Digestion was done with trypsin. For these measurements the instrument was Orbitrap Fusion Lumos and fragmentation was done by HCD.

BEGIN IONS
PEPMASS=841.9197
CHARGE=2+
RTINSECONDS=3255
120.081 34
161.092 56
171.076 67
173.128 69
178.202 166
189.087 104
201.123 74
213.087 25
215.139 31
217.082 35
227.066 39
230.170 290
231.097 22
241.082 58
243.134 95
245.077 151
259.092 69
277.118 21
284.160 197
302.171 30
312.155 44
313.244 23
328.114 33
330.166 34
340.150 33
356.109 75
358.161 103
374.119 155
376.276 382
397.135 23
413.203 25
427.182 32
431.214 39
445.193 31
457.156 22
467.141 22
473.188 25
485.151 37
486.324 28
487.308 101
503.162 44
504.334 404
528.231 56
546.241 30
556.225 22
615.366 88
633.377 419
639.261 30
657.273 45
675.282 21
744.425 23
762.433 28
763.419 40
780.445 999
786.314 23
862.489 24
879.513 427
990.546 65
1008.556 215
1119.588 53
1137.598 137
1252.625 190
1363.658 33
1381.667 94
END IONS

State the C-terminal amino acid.
Lysine (K).

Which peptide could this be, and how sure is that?
TSLEDEEVFEQK[+229.1629]
Match confidence: very strong

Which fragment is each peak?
{"376.276": "y1", "504.334": "y2", "633.377": "y3", "780.445": "y4", "879.513": "y5", "1008.556": "y6", "1137.598": "y7", "1252.625": "y8", "1381.667": "y9", "189.087": "b2", "302.171": "b3", "431.214": "b4", "546.241": "b5", "675.282": "b6", "486.324": "y2-H2O", "487.308": "y2-NH3", "615.366": "y3-H2O", "762.433": "y4-H2O", "763.419": "y4-NH3", "862.489": "y5-NH3", "990.546": "y6-H2O", "1119.588": "y7-H2O", "1363.658": "y9-H2O", "171.076": "b2-H2O", "284.160": "b3-H2O", "413.203": "b4-H2O", "528.231": "b5-H2O", "657.273": "b6-H2O", "786.314": "b7-H2O", "161.092": "a2", "173.128": "int SL-CO", "201.123": "int SL", "215.139": "int LE-CO", "217.082": "int ED-CO", "227.066": "int ED-H2O", "231.097": "int EE-CO", "241.082": "int EE-H2O", "243.134": "int LE", "245.077": "int ED", "259.092": "int EE", "277.118": "int FE", "312.155": "int SLE-H2O", "330.166": "int SLE", "340.150": "int LED-H2O", "356.109": "int EDE-H2O", "358.161": "int LED", "374.119": "int EDE", "445.193": "int SLED", "473.188": "int DEEV", "503.162": "int EDEE", "120.081": "immonium F", "230.170": "cleaved tag"}

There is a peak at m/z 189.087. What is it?
m/z 189.087 is assigned as b2, that is, the first 2 residues (TS), charge 1+.

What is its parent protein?
Mitochondrial tRNA-specific 2-thiouridylase 1 (Trmu, Q9DAT5), residues 131 to 142.